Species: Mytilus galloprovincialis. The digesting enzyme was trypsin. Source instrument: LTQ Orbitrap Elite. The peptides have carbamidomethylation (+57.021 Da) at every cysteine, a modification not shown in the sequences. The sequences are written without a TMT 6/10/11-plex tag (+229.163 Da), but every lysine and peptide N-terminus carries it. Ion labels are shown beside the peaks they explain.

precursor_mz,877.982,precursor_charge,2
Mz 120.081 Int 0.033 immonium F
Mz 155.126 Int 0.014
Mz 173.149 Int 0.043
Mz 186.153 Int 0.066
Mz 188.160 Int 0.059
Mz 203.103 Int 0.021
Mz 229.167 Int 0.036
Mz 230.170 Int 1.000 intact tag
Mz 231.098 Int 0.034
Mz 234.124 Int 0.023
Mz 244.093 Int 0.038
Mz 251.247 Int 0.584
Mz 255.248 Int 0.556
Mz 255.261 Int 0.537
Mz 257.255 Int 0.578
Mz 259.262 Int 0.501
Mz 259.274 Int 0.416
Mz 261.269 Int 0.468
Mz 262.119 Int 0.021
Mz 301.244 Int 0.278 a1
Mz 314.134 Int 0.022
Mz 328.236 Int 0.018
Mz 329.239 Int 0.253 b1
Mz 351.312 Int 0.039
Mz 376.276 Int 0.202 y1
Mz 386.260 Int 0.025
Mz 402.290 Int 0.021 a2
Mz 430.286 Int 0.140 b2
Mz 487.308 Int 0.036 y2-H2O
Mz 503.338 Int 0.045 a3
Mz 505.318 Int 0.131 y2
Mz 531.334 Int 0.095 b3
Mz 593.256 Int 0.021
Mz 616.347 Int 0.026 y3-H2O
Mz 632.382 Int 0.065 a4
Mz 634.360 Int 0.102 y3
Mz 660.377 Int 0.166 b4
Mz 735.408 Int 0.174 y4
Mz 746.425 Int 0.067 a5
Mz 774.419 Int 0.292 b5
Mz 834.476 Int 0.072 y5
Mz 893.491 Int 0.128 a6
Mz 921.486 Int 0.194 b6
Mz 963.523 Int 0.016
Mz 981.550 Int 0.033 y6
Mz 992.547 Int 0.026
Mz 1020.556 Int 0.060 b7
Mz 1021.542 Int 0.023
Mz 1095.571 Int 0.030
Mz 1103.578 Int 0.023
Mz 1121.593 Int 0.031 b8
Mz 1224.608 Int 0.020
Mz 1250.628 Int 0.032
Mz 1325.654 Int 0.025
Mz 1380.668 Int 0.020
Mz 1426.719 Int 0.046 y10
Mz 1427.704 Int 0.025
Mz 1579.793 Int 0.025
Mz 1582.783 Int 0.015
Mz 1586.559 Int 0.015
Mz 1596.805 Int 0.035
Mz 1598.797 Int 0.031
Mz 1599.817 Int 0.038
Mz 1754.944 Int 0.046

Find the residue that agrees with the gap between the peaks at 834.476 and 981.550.
Taking the difference yields 147.074, in agreement with phenylalanine (F), residue mass 147.068.

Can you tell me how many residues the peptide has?
11 amino acid residues.

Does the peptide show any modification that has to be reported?
No modification to report.

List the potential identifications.
1) VTTENFVTEEK | very strong

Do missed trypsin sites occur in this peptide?
No missed cleavages.

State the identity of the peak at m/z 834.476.
The peak at m/z 834.476 is y5: the last 5 residues (VTEEK), charge 1+.

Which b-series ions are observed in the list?
b1, b2, b3, b4, b5, b6, b7 and b8.

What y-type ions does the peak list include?
y1, y2, y3, y4, y5, y6 and y10.